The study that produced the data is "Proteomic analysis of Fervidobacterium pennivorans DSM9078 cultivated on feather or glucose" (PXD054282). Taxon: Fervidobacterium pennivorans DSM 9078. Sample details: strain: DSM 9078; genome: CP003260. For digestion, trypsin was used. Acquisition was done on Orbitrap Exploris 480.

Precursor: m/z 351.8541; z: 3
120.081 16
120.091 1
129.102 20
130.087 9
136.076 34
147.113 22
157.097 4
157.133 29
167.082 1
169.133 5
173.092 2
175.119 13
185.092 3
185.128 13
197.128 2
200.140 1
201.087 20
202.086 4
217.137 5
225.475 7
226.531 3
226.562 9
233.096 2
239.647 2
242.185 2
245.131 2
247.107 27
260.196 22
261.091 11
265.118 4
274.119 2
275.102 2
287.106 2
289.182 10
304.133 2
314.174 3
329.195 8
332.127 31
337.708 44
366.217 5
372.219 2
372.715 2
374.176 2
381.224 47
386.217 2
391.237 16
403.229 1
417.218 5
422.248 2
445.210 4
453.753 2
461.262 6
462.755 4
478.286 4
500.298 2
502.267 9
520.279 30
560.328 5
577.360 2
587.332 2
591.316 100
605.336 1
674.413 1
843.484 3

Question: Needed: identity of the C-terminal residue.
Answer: Arginine, R.

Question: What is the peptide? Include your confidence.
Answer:
  EYSPVFRR: almost certain

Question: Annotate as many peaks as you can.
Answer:
175.119  y1
478.286  y3
239.647  y3^2+
577.360  y4
289.182  y4^2+
674.413  y5
337.708  y5^2+
225.475  y5^3+
381.224  y6^2+
462.755  y7^2+
461.262  y3-NH3
560.328  y4-NH3
329.195  y5-NH3^2+
372.219  y6-H2O^2+
372.715  y6-NH3^2+
453.753  y7-H2O^2+
275.102  b2-H2O
265.118  a2
500.298  int(PVFR)
120.081  imm F
136.076  imm Y